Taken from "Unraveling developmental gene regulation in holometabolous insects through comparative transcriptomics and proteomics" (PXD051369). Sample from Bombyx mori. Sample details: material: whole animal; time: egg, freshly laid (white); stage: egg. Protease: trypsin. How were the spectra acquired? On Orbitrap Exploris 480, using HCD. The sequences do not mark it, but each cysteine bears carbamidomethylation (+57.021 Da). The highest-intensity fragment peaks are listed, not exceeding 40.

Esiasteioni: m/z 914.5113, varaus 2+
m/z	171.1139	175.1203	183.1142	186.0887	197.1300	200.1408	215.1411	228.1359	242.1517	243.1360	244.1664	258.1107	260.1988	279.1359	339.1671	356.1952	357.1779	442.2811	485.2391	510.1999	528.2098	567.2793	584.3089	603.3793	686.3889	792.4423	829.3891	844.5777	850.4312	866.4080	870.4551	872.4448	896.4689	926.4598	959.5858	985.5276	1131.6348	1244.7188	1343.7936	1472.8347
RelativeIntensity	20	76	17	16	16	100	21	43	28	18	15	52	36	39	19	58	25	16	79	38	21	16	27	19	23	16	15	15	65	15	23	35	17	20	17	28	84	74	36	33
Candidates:
  NLQEVLGDDKLTEILK | 99%
Theoretical neutral mass: 1826.9989 Da; Precursor error: +5.0 ppm; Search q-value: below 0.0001; Observed mass: 1827.008 Da; Residues the ladder does not order: N1-L2, G7-D8, D9-L11, T12-I14, L15-K16
Peak identities: 200.1408: a2 | 1131.6348: y10 | 485.2391: b4 | 1244.7188: y11 | 356.1952: b3 | 258.1107: QE internal | 228.1359: b2 | 1343.7936: y12 | 260.1988: y2 | 1472.8347: y13 | 242.1517: LQ internal | 584.3089: b5 | 357.1779: QEV internal | 215.1411: LT internal | 171.1139: LG internal | 603.3793: y5 | 339.1671: b3-NH3 | 243.1360: EI internal | 959.5858: y8 | 197.1300: LT-H2O internal | 792.4423: y14-NH3++ | 567.2793: b5-NH3